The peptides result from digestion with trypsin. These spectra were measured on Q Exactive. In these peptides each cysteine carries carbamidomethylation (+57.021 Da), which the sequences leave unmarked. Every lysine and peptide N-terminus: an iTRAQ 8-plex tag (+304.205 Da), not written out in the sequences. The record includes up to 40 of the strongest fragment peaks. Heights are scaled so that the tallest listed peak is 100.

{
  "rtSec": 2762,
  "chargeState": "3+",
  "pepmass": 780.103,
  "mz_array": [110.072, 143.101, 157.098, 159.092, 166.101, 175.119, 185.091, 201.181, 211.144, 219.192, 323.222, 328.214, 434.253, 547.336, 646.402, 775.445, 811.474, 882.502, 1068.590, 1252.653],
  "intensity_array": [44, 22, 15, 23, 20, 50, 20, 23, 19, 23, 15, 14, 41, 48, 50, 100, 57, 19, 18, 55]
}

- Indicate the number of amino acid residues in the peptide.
  Its length is 19 residues.

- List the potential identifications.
  ELVEPLTPSGEAPNQALLR
Certainty: firm

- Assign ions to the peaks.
  157.098 [internal PS-CO], 175.119 [y1], 185.091 [internal PS], 211.144 [internal PL], 434.253 [b1], 547.336 [b2], 646.402 [b3], 775.445 [b4], 811.474 [y7], 882.502 [y8], 1068.590 [y10], 1252.653 [y12]

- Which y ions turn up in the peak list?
  y1, y7, y8, y10 and y12.

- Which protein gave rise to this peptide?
  Receptor protein-tyrosine kinase (EGFR, A0A481NXK1), residues 722 to 740.

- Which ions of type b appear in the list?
  b1, b2, b3 and b4.

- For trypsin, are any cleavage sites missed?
  None were missed.